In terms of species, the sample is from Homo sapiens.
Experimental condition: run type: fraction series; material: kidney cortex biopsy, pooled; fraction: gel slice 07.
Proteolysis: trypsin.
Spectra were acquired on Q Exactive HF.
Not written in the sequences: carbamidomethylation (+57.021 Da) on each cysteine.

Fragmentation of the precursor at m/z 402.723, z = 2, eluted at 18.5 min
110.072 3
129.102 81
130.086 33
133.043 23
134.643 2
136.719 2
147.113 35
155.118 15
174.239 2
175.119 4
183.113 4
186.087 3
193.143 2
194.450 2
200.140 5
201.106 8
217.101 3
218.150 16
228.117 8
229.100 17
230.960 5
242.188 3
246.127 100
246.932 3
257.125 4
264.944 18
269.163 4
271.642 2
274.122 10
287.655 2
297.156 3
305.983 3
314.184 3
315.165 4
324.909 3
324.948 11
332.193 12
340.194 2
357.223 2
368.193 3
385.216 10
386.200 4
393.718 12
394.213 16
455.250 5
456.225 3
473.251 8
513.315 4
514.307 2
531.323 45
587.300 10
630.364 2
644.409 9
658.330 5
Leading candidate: CLKANAK (0.98)
Modified residues: only the fixed ones | Calculated monoisotopic mass: 803.4324 Da | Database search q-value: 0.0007 | Protein's organism: Homo sapiens | Precursor neutral mass: 803.431 Da | Residues the ladder does not order: K3-A4
Matched peaks: y1 = 147.113; y2 = 218.150; y3 = 332.193; y5 = 531.323; y6 = 644.409; b2 = 274.122; b4 = 473.251; b5 = 587.300; b6 = 658.330; y1-H2O = 129.102; y1-NH3 = 130.086; y2-H2O = 200.140; y3-H2O = 314.184; y3-NH3 = 315.165; y4-H2O = 385.216; y4-NH3 = 386.200; b4-NH3 = 456.225; a1 = 133.043; a2 = 246.127; parent-H2O++ = 393.718; parent-NH3++ = 394.213; internal-AN = 186.087; internal-LK = 242.188; internal-ANA = 257.125